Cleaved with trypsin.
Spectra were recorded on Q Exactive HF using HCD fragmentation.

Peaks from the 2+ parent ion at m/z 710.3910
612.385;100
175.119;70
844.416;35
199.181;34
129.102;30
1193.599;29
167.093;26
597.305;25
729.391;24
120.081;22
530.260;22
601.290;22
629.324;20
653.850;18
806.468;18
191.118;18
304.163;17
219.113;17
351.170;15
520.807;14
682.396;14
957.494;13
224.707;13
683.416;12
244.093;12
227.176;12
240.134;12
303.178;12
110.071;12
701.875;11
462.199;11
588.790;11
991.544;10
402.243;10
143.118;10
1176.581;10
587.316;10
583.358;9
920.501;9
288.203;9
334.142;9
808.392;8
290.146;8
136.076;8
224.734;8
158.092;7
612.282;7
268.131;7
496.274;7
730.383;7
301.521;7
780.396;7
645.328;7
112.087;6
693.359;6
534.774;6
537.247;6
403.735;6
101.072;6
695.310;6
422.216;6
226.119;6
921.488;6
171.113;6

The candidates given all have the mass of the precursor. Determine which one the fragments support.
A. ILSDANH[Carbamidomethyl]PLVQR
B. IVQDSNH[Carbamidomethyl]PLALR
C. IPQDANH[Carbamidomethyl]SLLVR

Chosen: A (ILSDANH[Carbamidomethyl]PLVQR).

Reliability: 90%
Peaks accounted for: 175.119: y1 +R; 303.178: y2 +Q; 402.243: y3 +V; 612.385: y5 +PL; 806.468: y6 +H[Carbamidomethyl]; 403.735: y6^2; 920.501: y7 +N; 991.544: y8 +A; 496.274: y8^2; 1193.599: y10 +SD; 597.305: y10^2; 653.850: y11^2 +L; 227.176: b2 +IL; 808.392: b7; 158.092: y1-17; 1176.581: y10-17; 588.790: y10-17^2; 645.328: y11-17^2; 199.181: a2; 780.396: a7; 701.875: prec-17^2; 101.072: imm(Q); 110.071: imm(H); 112.087: imm(R-17)